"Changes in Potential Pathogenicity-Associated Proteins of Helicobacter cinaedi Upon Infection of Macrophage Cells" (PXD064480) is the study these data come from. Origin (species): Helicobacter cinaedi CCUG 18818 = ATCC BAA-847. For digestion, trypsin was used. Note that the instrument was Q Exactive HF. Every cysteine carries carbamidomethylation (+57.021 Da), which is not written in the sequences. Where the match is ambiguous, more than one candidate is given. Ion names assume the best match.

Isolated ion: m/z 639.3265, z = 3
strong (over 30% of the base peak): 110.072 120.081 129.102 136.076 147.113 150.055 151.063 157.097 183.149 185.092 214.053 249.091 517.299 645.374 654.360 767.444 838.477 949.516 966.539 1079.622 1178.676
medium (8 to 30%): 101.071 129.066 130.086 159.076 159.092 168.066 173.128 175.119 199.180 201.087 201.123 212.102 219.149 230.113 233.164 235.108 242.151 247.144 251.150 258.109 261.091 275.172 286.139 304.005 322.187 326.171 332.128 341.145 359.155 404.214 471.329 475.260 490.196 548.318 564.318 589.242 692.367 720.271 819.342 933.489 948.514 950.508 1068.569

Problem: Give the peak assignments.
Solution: imm. Q (101.071), imm. H (110.072), internal-GA (129.066), y1-18 (129.102), y1-17 (130.086), y1 (147.113), internal-TG (159.076), b2-64 (185.092), internal-AE (201.087), y2-17 (201.123), internal-TGA-18 (212.102), internal-TGA (230.113), internal-IQ (242.151), b2 (249.091), internal-LH (251.150), internal-GAE (258.109), internal-EM (261.091), y3 (275.172), b3-64 (286.139), internal-ALH (322.187), b3-18 (332.128), internal-TGAE (359.155), y4 (404.214), y9-17(2+) (475.260), y5 (517.299), y6 (654.360), b7-18 (720.271), y7 (767.444), b8-18 (819.342), y8 (838.477), y9-17 (949.516), y9 (966.539), y10 (1079.622), y11 (1178.676)

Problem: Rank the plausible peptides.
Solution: TM[+15.9949]TGAEMVIQALHLEGAK - high

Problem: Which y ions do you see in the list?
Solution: y1, y3, y4, y5, y6, y7, y8, y9, y10 and y11.

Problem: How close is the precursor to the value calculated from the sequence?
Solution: The theoretical value, m/z 639.3254, yields a relative error of +1.7 ppm.

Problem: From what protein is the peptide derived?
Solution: Acetolactate synthase (ilvI, A0AAI8MKG4), residues 3 to 20.

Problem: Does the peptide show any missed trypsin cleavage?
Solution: No, none.